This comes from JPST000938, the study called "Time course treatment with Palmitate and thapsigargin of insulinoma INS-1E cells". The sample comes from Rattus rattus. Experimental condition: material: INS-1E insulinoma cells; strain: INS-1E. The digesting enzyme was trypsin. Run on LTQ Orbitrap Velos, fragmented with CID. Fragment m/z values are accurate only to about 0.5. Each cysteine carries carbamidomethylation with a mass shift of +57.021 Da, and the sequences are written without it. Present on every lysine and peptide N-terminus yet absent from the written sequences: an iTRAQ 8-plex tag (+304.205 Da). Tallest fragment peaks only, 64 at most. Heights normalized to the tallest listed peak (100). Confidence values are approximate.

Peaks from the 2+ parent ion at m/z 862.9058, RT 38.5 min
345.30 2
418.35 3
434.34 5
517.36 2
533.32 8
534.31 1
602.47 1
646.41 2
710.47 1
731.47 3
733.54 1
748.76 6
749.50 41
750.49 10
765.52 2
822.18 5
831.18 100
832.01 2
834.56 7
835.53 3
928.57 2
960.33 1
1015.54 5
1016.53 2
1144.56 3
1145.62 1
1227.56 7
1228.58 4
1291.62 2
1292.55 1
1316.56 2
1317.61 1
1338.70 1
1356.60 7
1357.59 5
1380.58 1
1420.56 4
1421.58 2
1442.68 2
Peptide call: EM[Oxidation]ESYYQEIGR, good, 90%
Mods: oxidation on M2
Formula: C67[13C]7H113N18[15N]O26S
Cleavages seen: 5 of 10
Residues the ladder does not order: S4-Y5, Y6-E8, I9-R11
Ions assigned:
345.30 2 y3
418.35 3 ?
434.34 5 b1
517.36 2 ?
533.32 8 ?
534.31 1 ?
602.47 1 ?
646.41 2 ?
710.47 1 ?
731.47 3 ?
733.54 1 ?
748.76 6 ?
749.50 41 ?
750.49 10 ?
765.52 2 y6
822.18 5 ?
831.18 100 ?
832.01 2 ?
834.56 7 ?
835.53 3 ?
928.57 2 ?
960.33 1 ?
1015.54 5 y8
1016.53 2 y8 13C
1144.56 3 y9
1145.62 1 y9 13C
1227.56 7 ?
1228.58 4 ?
1291.62 2 y10
1292.55 1 y10 13C
1316.56 2 ?
1317.61 1 ?
1338.70 1 ?
1356.60 7 ?
1357.59 5 ?
1380.58 1 ?
1420.56 4 ?
1421.58 2 ?
1442.68 2 ?